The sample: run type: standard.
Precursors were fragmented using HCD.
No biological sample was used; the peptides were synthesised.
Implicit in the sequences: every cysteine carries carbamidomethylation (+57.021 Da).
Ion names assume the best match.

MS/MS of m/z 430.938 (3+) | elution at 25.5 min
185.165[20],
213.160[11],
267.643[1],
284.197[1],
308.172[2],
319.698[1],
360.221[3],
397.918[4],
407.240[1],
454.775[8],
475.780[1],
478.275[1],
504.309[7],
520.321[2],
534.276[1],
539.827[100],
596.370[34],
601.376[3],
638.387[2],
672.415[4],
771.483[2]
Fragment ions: y5+ = 601.376 | y6+ +A = 672.415 | y7+ +V = 771.483 | y8++ +H = 454.775 | y9++ +V = 504.309 | y10++ +A = 539.827 | y10+++ = 360.221 | y11++ +L = 596.370 | y11+++ = 397.918 | b2+ +VL = 213.160 | b3+ +A = 284.197 | b5+ +VH = 520.321 | a2+ = 185.165 | AVH internal = 308.172 | AVHV internal = 407.240
Rank 1: VLAVHVAGLQRK
Confidence: 0.99
Mods: none | Elemental formula: C58H103N19O14 | Theoretical neutral mass: 1289.7932 Da | Bonds covered: 7 of 11 | Precursor neutral mass: 1289.792 Da